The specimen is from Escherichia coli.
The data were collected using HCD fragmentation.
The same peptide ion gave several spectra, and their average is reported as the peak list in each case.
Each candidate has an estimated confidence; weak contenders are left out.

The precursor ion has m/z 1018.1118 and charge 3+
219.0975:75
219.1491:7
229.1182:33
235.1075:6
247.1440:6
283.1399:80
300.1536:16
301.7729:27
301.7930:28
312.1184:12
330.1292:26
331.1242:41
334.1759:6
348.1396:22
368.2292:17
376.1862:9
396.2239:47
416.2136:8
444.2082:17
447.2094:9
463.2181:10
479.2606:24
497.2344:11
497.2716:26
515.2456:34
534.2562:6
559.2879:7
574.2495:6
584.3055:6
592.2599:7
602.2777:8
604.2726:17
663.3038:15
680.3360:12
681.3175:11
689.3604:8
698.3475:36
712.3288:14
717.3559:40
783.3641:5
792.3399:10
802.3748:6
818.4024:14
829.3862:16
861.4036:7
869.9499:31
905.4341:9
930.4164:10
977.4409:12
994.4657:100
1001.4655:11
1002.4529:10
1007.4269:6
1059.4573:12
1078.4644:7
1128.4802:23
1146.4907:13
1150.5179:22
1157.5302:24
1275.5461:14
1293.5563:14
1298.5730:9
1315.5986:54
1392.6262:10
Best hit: N(+0.98)AGISASQAEESAANADTSAGEASESARQAAE 90%
PTMs: deamidation on N1
Molecular formula: C118H190N38O57
Bonds covered: 8 of 31
Peaks accounted for: 219.0975: y2, 312.1184: int AEE-H2O, 330.1292: int AEE, 416.2136: a5, 444.2082: b5, 497.2344: b6-H2O, 515.2456: b6, 602.2777: b7, 712.3288: b8-H2O, 783.3641: b9-H2O, 861.4036: y8, 930.4164: b10, 1001.4655: y10-H2O, 1002.4529: y10-NH3, 1059.4573: b11, 1128.4802: b12-H2O, 1146.4907: b12